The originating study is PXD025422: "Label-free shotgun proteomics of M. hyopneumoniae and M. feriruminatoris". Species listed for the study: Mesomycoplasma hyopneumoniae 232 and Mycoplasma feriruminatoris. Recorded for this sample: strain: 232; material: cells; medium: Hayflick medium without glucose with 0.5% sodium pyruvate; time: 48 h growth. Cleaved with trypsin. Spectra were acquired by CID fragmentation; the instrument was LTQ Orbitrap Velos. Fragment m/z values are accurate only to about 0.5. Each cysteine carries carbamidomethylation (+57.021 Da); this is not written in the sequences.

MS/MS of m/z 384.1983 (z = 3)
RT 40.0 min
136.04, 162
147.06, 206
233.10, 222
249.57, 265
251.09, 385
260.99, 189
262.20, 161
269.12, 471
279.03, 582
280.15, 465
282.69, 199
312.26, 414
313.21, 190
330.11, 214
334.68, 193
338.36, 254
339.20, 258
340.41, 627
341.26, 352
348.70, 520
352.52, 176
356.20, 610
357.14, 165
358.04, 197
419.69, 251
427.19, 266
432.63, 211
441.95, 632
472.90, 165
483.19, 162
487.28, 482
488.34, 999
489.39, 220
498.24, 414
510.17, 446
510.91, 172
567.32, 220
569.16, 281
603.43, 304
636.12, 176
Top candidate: MHLTVAADHR (0.99)
Chemical formula: C48H79N17O14S; Calculated monoisotopic mass: 1149.5713 Da; Error: +1.5 ppm; Share of listed intensity explained: 32%; Bonds covered: 7 of 9; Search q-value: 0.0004; Measured neutral mass: 1149.573 Da; Residues whose order the peaks leave open: L3-T4, H9-R10
Peaks accounted for:
- y4^2, 249.57
- b2-H2O, 251.09
- b2, 269.12
- b5-H2O^2, 282.69
- y2, 312.26
- y6^2, 334.68
- y3, 427.19
- y8^2, 441.95
- b4, 483.19
- y4, 498.24
- y9^2, 510.17
- y5, 569.16